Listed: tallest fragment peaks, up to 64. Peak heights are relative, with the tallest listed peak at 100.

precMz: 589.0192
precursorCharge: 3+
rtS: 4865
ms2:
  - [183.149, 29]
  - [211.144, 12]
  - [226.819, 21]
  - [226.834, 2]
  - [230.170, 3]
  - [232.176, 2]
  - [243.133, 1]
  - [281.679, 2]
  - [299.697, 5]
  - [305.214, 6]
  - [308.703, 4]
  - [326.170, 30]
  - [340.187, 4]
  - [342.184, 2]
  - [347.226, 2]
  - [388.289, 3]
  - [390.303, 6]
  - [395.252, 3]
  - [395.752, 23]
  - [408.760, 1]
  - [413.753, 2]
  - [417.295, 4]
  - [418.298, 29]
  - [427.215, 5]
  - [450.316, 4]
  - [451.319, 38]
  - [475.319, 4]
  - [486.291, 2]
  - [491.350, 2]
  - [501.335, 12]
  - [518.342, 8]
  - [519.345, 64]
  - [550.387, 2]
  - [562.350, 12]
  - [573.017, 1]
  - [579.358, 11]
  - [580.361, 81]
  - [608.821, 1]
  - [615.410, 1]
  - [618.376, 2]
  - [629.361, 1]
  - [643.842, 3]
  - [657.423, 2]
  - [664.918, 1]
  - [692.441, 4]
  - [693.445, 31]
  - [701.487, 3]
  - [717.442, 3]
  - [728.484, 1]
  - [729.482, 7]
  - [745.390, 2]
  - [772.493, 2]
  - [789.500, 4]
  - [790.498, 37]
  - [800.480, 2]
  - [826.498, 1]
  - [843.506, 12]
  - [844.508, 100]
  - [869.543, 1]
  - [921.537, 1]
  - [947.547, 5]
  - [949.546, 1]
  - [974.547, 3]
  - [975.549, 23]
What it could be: {"(+304.21)-ITPLDMPIEK(+304.21)": "65%", "(+304.21)-LTPLDMPIEK(+304.21)": "35%"}
The I/L forms fit the peaks equally well.
Precursor neutral mass: 1764.036 Da
Interpreted peaks (best match):
- y1+ +K(+304.21), 451.319
- y2+ +E, 580.361
- y3+ +I, 693.445
- y3++, 347.226
- y4+ +P, 790.498
- y4++, 395.752
- y5+ +M, 921.537
- b1+ +(+304.21)-I, 418.298
- b2+ +T, 519.345
- b4+ +PL, 729.482
- b5+ +D, 844.508
- b6+ +M, 975.549
- y2-H2O+, 562.350
- y2-H2O++, 281.679
- y4-H2O+, 772.493
- b2-H2O+, 501.335
- b5-H2O+, 826.498
- a1+, 390.303
- a2+, 491.350
- a4+, 701.487
- a6+, 947.547
- internal PL-CO, 183.149
- internal PL, 211.144
- internal IE, 243.133
- internal PLD, 326.170
- internal PIE, 340.187
- internal MPI, 342.184
- internal TPLD, 427.215
- tag ion, 305.214

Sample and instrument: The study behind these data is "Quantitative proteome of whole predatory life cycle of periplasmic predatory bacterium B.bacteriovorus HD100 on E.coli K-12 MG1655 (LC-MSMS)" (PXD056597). Organism of origin: Bdellovibrio bacteriovorus HD100. Enzyme used for proteolysis: trypsin. MS instrument: Orbitrap Fusion Lumos.